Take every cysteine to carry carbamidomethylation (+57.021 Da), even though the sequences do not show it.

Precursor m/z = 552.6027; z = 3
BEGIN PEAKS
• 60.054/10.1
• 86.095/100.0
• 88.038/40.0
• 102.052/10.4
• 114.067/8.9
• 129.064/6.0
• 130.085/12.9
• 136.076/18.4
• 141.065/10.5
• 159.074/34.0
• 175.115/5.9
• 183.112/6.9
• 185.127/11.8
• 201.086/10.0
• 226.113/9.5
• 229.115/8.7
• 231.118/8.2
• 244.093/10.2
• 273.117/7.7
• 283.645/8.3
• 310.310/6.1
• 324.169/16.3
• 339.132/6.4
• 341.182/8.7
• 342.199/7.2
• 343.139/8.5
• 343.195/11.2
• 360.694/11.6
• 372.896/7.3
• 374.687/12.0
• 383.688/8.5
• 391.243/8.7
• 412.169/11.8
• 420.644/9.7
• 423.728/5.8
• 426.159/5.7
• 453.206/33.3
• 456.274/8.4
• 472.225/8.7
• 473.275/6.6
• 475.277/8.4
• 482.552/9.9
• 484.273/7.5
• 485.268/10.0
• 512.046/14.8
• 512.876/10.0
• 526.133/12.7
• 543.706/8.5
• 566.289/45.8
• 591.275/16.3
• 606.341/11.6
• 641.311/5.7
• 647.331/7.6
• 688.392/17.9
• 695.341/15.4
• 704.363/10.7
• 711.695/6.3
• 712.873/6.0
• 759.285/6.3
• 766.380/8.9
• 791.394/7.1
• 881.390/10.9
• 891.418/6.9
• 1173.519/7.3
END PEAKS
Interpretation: LAADLYGADAELYDR, 99%
Modified residues: none
Formula: C73H110N18O26
Calculated monoisotopic mass: 1654.7839 Da
Mass error: +1.5 ppm
Matched intensity: 45%
Observed mass: 1654.786 Da
Peak labels:
- 86.095: Imm-L/I
- 566.289: y4
- 88.038: Imm-D
- 453.206: y3
- 136.076: Imm-Y
- 695.341: y5
- 374.687: y6-H2O^2
- 185.127: b2
- 881.390: y7
- 704.363: b7
- 244.093: int. GAD
- 766.380: y6
- 383.688: y6^2
- 283.645: y4^2
- 273.117: y2-NH3
- 647.331: b6
- 484.273: b5
- 175.115: y1

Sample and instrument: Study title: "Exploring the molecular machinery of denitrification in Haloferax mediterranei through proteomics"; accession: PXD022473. This one is from Haloferax mediterranei ATCC 33500. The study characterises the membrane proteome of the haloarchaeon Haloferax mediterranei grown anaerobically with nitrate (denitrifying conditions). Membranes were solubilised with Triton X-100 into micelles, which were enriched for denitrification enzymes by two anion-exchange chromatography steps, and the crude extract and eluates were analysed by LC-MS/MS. Sample details: strain: R-4 (ATCC 33500); material: membrane fraction (detergent micelles); genotype: wild type; treatment: anaerobic with 50 mM nitrate (denitrifying); time: 6 days anaerobic incubation; medium: 20% salt water with 0.5% yeast extract; extract: Triton X-100 solubilised membrane proteins; method: reversed-phase peptide LC, positive ESI QTOF, Auto MS/MS. Protease for the digest: trypsin. Fragmentation used: CID.